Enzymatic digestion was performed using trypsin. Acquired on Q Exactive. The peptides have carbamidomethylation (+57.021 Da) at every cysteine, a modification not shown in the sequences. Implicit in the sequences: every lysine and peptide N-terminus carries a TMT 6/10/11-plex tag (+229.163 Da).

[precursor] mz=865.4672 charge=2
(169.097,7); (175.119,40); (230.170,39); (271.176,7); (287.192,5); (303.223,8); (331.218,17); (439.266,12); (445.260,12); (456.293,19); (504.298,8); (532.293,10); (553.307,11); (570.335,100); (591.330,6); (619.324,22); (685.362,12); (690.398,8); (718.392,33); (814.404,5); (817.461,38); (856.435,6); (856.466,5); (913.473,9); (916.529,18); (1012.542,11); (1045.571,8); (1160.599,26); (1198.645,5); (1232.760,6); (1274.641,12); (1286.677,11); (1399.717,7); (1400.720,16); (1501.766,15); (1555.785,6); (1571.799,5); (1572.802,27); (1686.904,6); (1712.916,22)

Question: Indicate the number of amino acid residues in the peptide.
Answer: 14 residues long.

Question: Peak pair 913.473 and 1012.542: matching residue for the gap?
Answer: gap=99.069; residue=valine (V); residue mass=99.068

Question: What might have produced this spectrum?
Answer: TNSSVVVEDNPAIR - 0.99

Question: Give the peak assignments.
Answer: 169.097 (internal-PA) | 175.119 (y1) | 230.170 (intact tag) | 271.176 (y2-NH3) | 303.223 (a1) | 331.218 (b1) | 439.266 (y4-NH3) | 445.260 (b2) | 456.293 (y4) | 504.298 (a3) | 532.293 (b3) | 553.307 (y5-NH3) | 570.335 (y5) | 591.330 (a4) | 619.324 (b4) | 685.362 (y6) | 690.398 (a5) | 718.392 (b5) | 814.404 (y7) | 817.461 (b6) | 856.466 (precursor-H2O 2+) | 913.473 (y8) | 916.529 (b7) | 1012.542 (y9) | 1045.571 (b8) | 1160.599 (b9) | 1198.645 (y11) | 1274.641 (b10) | 1399.717 (y13)

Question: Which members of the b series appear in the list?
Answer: b1, b2, b3, b4, b5, b6, b7, b8, b9 and b10.

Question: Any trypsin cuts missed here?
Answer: None present.